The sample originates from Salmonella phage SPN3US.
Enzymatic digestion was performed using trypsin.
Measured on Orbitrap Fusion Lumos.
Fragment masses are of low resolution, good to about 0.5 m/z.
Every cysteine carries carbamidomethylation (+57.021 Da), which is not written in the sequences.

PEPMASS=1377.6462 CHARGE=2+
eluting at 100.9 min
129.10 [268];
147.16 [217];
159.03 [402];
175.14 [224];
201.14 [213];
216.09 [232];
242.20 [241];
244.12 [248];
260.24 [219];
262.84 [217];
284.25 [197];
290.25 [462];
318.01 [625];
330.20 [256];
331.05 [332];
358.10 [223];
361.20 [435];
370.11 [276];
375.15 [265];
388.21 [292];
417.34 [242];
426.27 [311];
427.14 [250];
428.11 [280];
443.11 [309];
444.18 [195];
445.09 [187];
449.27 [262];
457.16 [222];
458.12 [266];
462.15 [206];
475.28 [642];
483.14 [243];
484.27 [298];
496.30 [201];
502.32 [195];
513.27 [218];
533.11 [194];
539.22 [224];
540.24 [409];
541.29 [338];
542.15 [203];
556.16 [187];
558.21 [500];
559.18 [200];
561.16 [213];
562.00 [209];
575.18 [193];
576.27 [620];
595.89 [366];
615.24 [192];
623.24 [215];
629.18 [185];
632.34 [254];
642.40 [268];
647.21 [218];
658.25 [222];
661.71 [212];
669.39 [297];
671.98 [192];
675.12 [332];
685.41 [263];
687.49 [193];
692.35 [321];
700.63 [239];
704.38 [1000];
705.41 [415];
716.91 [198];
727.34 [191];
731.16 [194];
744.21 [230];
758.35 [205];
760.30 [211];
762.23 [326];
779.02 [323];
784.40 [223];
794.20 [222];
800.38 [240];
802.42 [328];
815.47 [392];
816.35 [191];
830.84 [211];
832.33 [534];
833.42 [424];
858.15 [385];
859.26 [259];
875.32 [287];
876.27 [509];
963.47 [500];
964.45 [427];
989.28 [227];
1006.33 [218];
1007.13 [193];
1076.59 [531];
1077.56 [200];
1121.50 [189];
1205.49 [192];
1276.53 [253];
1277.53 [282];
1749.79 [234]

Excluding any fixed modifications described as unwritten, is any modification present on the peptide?
The answer is no.

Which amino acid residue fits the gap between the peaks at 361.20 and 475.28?
The gap comes to 114.08. The residue that fits is asparagine (N), residue mass 114.04.

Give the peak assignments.
y1-H2O 129.10
y1 147.16
y2-H2O 242.20
y2 260.24
b2 318.01
y3 361.20
b3 449.27
y4 475.28
y5 576.27
y6 647.21
b5-NH3 675.12
b5 692.35
y7 704.38
y7 13C 705.41
b6-NH3 762.23
y8 832.33
b7-H2O 875.32
b7-NH3 876.27
y9 963.47
b8-NH3 989.28
b8 1006.33
y10 1076.59
y10 13C 1077.56
y11 1205.49
y12 1276.53

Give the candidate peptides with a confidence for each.
WMMDQSNIGSGATVAELMQGATNTLK (99%)

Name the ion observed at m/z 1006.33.
Identity of m/z 1006.33: b8 - the first 8 residues (WMMDQSNI), charge 1+.

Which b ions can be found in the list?
b2, b3, b5 and b8.

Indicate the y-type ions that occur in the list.
y1, y2, y3, y4, y5, y6, y7, y8, y9, y10, y11 and y12.

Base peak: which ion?
The peak at m/z 704.38 is assigned to y7, which represents the last 7 residues (GATNTLK), charge 1+.